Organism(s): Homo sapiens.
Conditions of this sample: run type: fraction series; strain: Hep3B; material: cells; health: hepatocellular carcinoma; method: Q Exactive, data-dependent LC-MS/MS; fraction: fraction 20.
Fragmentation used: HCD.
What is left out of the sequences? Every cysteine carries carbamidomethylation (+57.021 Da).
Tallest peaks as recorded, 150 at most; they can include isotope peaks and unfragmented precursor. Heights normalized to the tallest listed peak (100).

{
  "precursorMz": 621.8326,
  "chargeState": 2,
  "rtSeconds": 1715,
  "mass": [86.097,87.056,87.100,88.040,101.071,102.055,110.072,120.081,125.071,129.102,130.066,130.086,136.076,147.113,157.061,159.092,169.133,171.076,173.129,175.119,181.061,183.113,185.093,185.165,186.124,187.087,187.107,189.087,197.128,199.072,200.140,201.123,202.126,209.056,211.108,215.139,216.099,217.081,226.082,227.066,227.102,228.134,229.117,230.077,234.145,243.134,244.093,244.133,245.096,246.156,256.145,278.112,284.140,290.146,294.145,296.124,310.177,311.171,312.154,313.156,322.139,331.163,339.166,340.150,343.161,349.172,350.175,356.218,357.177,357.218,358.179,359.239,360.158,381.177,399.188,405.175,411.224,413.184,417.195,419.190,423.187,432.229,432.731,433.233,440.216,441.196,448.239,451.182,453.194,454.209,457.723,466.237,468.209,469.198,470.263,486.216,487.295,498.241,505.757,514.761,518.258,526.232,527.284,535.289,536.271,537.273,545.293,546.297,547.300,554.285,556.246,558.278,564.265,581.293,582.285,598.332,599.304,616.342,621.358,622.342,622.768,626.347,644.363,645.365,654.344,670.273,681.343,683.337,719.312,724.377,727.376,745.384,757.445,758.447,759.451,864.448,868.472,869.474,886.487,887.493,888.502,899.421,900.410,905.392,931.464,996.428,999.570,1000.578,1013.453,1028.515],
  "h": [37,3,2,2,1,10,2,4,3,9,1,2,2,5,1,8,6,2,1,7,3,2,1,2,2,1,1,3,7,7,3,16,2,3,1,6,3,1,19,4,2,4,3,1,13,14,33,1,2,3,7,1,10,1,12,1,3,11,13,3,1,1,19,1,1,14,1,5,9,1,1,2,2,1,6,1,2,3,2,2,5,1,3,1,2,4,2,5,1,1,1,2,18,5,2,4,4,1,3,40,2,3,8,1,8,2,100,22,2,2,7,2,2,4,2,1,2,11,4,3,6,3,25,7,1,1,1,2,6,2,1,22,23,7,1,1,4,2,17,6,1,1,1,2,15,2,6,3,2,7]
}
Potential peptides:
* ENLELVPVDSK (almost certain, 99%)
Chemical formula: C54H91N13O20 | Calculated mass: 1241.6503 Da | Precursor error: +0.3 ppm | Protein: Villin-1 (VIL1, P09327) | Residues: 406-416 | Species: Homo sapiens | Measured neutral mass: 1241.651 Da
Interpreted peaks: y1 +K 147.113 | y2 +S 234.145 | y3 +D 349.172 | y4 +V 448.239 | y5 +P 545.293 | y6 +V 644.363 | y7 +L 757.445 | y8 +E 886.487 | y9 +L 999.570 | b2 +EN 244.093 | b3 +L 357.177 | b4 +E 486.216 | b5 +L 599.304 | y1-H2O 129.102 | y1-NH3 130.086 | y3-H2O 331.163 | y5-H2O 527.284 | y6-H2O 626.347 | y8-H2O 868.472 | b2-H2O 226.082 | b2-NH3 227.066 | b3-H2O 339.166 | b3-NH3 340.150 | b4-H2O 468.209 | b5-H2O 581.293 | b6-NH3 681.343 | a1 102.055 | a2 216.099 | internal-VP-CO 169.133 | internal-VP 197.128 | internal-NL-CO 200.140 | internal-LE-CO 215.139 | internal-NL 228.134 | internal-LE 243.134 | internal-PVD 312.154 | internal-LEL 356.218 | internal-PVDS 399.188 | internal-VPVD 411.224 | internal-NLEL 470.263 | immonium L/I 86.097 | immonium N 87.056 | immonium D 88.040 | immonium L/I 13C 87.100 | b2 13C 245.096 | internal-PVD 13C 313.156 | y3 13C 350.175 | internal-LEL 13C 357.218 | b3 13C 358.179 | y5 13C 546.297 | y5 13C2 547.300 | y6 13C 645.365 | y7 13C 758.447 | y7 13C2 759.451 | y8-H2O 13C 869.474 | y8 13C 887.493 | y8 13C2 888.502 | y9 13C 1000.578
Likely co-fragmented peptide: ESPWEEQLAR (2+, m/z 622.80): y1 175.119 | b2 217.081 | y2 246.156 | y3 359.239 | y4 487.295 | y5 616.342 | y6 745.384 | y7 931.464 | y8 1028.515